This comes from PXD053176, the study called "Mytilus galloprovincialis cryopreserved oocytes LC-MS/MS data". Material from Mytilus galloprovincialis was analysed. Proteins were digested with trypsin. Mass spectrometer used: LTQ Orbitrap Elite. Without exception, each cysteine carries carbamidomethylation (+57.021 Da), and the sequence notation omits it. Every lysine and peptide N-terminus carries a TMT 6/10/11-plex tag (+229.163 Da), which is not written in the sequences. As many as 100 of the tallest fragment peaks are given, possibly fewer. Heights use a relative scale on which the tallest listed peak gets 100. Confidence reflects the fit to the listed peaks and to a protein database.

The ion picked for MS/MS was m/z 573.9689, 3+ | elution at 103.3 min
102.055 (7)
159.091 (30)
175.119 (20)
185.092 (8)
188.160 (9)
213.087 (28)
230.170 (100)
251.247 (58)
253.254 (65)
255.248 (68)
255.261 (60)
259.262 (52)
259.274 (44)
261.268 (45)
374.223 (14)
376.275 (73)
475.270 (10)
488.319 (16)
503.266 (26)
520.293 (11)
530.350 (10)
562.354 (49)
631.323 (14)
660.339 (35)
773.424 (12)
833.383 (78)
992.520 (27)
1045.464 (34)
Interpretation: SGEQSDPDLWK (99%)
PTMs: only the fixed ones
Theoretical neutral mass: 1718.8881 Da
Precursor error: -1.9 ppm
Explained intensity: 43%
Protein match: Uncharacterized protein (MGAL_10B013252, A0A8B6GPB5)
Protein's organism: Mytilus galloprovincialis
Assigned peaks: {"immonium E": 102.06, "immonium W": 159.09, "tag ion": 230.17, "b2": 374.22, "y1": 376.28, "a3": 475.27, "b3": 503.27, "y2": 562.35, "b4": 631.32, "b6": 833.38, "b8": 1045.46}